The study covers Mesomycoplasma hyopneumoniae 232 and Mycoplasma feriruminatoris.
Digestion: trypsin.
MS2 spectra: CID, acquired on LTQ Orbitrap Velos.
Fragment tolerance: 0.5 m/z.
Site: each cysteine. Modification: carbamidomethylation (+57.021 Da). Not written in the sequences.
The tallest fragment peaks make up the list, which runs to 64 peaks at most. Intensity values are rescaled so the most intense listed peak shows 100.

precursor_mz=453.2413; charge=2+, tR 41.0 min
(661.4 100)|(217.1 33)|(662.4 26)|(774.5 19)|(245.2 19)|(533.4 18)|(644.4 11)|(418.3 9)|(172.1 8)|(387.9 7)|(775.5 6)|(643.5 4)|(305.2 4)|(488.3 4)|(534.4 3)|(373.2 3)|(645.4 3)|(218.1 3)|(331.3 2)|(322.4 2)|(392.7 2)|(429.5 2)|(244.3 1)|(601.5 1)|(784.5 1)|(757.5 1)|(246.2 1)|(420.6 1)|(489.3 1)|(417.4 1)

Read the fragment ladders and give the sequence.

A neutral mass of 904.468 Da follows from the precursor at m/z 453.2413 with charge 2+.

Stepping through the y ions from the C-terminus, beginning from water plus a proton (19.018):
y(n) 305.2: +286.2 = a stretch of undetermined residues
y(n) 418.3: +113.1 = L/I
y(n) 533.4: +115.1 = D
y(n) 661.4: +128.0 = K/Q
y(n) 774.5: +113.1 = L/I
Gap from the last y ion to MH+: 131.0 = M

b ladder from the N-terminus, baseline proton = 1.007:
b2 245.2: +244.2 = maybe D + E, or F + P, or L/I + M, or M(+15.99) + P; order not shown
b3 373.2: +128.0 = K/Q
b4 488.3: +115.1 = D

Combined: ML(K/Q)DL{286.2}. These steps give only the mass of each gap. L stands for leucine or isoleucine, which have the same mass.

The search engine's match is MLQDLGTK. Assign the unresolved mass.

286.2: GTK, 286.164 by calculation
The peptide's calculated mass is 904.469 Da.

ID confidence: secure, 99%
Annotation: 217.1 [a2], 245.2 [b2], 305.2 [y3], 331.3 [y6++], 373.2 [b3], 387.9 [y7++], 418.3 [y4], 488.3 [b4], 489.3 [b4 isotope], 533.4 [y5], 534.4 [y5 isotope], 643.5 [y6-H2O], 644.4 [y6-NH3], 645.4 [y6-NH3 isotope], 661.4 [y6], 662.4 [y6 isotope], 774.5 [y7], 775.5 [y7 isotope]